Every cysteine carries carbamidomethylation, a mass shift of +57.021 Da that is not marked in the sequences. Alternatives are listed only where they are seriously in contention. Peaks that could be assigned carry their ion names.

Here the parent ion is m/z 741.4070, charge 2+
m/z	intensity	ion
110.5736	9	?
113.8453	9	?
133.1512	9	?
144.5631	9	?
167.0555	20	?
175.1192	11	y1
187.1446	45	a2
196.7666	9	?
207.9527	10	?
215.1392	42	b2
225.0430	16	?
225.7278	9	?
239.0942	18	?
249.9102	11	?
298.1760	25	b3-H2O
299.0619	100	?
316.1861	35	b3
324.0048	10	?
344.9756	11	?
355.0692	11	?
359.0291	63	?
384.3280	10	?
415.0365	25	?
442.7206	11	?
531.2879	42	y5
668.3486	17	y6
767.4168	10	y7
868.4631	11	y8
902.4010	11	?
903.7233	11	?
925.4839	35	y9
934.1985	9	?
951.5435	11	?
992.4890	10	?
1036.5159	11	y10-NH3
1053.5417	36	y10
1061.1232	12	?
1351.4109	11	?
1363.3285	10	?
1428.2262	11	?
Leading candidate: TITIQGTVHPSATR (confidence 0.99)
Elemental formula: C63H108N20O21 | Calculated mass: 1480.7998 Da | Precursor error: -0.2 ppm | Backbone bonds with an ion: 9 of 13 | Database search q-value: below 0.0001 | Protein match: Galectin (LOC127362363, A0A8C4DDN3) | Organism: Dicentrarchus labrax | Residues whose order the peaks leave open: T1-I2, P10-T13

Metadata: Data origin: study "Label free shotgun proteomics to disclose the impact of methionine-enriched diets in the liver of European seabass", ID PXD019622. Organism of origin: Dicentrarchus labrax. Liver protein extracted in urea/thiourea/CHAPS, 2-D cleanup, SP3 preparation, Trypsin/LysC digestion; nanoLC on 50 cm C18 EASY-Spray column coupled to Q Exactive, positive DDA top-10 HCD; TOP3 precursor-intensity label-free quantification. Conditions of this sample: material: liver; time: 85 days of feeding. Proteolysis: trypsin. Analysis was carried out on Q Exactive.